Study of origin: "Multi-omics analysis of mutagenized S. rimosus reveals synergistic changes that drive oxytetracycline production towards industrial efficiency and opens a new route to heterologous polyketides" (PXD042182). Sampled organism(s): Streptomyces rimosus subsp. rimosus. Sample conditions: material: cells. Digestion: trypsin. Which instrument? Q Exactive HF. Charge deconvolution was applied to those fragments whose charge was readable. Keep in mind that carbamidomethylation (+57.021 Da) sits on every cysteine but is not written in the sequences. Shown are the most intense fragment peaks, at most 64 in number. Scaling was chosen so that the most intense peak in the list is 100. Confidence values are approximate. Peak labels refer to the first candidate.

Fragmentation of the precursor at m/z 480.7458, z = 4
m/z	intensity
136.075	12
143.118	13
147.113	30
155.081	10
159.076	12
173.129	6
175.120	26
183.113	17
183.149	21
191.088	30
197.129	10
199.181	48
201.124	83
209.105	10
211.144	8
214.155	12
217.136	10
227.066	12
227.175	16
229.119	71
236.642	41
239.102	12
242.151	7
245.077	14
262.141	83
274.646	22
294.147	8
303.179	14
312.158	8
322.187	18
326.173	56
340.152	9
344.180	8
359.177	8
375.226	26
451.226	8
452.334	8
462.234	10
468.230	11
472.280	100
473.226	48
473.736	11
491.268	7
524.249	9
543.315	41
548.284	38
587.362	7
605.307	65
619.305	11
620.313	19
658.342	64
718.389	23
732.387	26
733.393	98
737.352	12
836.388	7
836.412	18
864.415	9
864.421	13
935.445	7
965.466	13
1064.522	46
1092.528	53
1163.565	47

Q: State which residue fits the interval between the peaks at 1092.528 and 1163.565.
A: The spacing of 71.037 matches alanine (A), whose residue mass is 71.037.

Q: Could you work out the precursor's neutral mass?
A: 1918.954 Da, i.e. (m/z − 1.00728) × 4.

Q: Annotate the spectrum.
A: 472.280 -> y4, 201.124 -> a2, 262.141 -> y2, 229.119 -> b2, 658.342 -> y6, 326.173 -> internal-PLD, 1092.528 -> b10, 473.226 -> b9^2+, 1163.565 -> b11, 236.642 -> y4^2+, 543.315 -> y5, 147.113 -> y1, 375.226 -> y3, 183.149 -> internal-PL-CO, 209.105 -> internal-AH, 211.144 -> internal-PL

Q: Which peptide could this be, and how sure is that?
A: VEVTAHNHGFAVDAPLDK (prob. 0.99)

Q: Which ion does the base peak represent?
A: Assignment for m/z 472.280: y4, i.e. the last 4 residues (PLDK), charge 1+.

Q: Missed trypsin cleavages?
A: Zero.

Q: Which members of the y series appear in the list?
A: y1, y2, y3, y4, y5 and y6.